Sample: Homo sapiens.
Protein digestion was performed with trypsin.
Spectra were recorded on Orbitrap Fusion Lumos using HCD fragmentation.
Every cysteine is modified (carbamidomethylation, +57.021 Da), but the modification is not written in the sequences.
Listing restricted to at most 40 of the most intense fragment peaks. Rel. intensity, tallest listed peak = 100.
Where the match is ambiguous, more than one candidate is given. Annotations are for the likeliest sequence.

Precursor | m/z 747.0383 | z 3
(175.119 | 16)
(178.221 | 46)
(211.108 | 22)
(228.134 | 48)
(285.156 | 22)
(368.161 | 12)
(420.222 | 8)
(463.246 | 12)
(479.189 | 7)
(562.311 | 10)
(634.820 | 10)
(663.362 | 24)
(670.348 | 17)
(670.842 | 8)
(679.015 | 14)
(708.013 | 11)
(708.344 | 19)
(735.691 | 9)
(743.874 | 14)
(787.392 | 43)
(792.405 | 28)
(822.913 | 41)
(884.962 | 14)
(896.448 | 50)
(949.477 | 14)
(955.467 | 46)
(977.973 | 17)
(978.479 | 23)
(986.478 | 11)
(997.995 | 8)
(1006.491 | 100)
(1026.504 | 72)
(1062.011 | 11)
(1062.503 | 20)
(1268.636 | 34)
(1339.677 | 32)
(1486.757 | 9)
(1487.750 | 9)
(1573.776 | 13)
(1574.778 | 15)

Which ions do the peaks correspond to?
175.12: y1+, 211.11: b2-NH3+, 228.13: b2+, 285.16: b3+, 368.16: int. GYF, 463.25: y3+, 562.31: y4+, 634.82: y9++, 663.36: y5+, 670.35: y10++, 743.87: y11++, 787.39: y12++, 792.41: y6+, 822.91: y13++, 896.45: y14++, 955.47: y7+, 977.97: y15++, 978.48: y15++ isotope, 1006.49: y16++, 1026.50: y8+, 1062.01: y17-NH3++, 1062.50: y17-NH3++ isotope, 1268.64: y9+, 1339.68: y10+, 1486.76: y11+, 1487.75: y11+ isotope, 1573.78: y12+, 1574.78: y12+ isotope

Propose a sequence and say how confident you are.
VQGYFASFAK[+114.0429]AYETVCKR
Est. probability: 99%

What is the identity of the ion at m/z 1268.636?
m/z 1268.636 = y9+; the last 9 residues (KAYETVCKR), charge 1+.

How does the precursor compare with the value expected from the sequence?
The expected m/z is 747.0370, making the error +1.7 ppm.

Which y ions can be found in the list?
y1, y3, y4, y5, y6, y7, y8, y9, y10, y11, y12, y13, y14, y15 and y16.